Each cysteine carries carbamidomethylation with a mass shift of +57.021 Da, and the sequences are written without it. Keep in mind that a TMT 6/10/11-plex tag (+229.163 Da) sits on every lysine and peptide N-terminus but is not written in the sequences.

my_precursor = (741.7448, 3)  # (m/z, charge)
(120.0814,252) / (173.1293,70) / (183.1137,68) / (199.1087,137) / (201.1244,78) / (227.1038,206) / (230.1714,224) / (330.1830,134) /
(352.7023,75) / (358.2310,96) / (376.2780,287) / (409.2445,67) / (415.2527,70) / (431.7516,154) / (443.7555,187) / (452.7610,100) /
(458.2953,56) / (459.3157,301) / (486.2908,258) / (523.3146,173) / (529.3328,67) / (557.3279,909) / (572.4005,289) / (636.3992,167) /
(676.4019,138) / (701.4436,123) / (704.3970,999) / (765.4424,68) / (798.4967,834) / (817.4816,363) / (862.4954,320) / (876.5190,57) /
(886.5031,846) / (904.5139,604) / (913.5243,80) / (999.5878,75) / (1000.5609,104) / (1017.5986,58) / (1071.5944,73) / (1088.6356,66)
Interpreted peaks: 376.2780 = y1; 523.3146 = y2; 636.3992 = y3; 765.4424 = y4; 862.4954 = y5; 431.7516 = y5^2; 358.2310 = b1; 415.2527 = b2; 486.2908 = b3; 557.3279 = b4; 704.3970 = b5; 817.4816 = b6; 904.5139 = b7; 1017.5986 = b8; 1088.6356 = b9; 459.3157 = y2-CH4SO; 572.4005 = y3-CH4SO; 701.4436 = y4-CH4SO; 798.4967 = y5-CH4SO; 913.5243 = y6-CH4SO; 1000.5609 = y7-CH4SO; 1071.5944 = y8-CH4SO; 886.5031 = b7-H2O; 999.5878 = b8-H2O; 458.2953 = a3; 529.3328 = a4; 676.4019 = a5; 876.5190 = a7; 173.1293 = int(LS-CO); 183.1137 = int(LS-H2O); 199.1087 = int(PE-CO); 201.1244 = int(LS); 227.1038 = int(PE); 120.0814 = immonium F; 230.1714 = intact tag
Assignment: QGAAFLSIAASDPELM(ox)K
Estimated confidence: 99%
Mods: oxidation on M16
Calculated monoisotopic mass: 2222.2023 Da
Explained intensity: 94%
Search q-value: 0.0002
Protein: Peptidase M29 aminopeptidase II (Dhaf_2902, B8FYK2)
Protein's organism: Desulfitobacterium hafniense
Observed mass: 2222.213 Da
Residues the ladder does not order: A10-D12

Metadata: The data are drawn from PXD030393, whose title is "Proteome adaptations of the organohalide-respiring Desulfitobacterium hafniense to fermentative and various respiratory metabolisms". The origin of the sample is Desulfitobacterium hafniense DCB-2. Recorded for this sample: strain: DCB-2; material: cells; extract: OFF-Gel peptide fraction; fraction: 02. Digest: trypsin. Instrument: Orbitrap Fusion Lumos (fragmentation by HCD).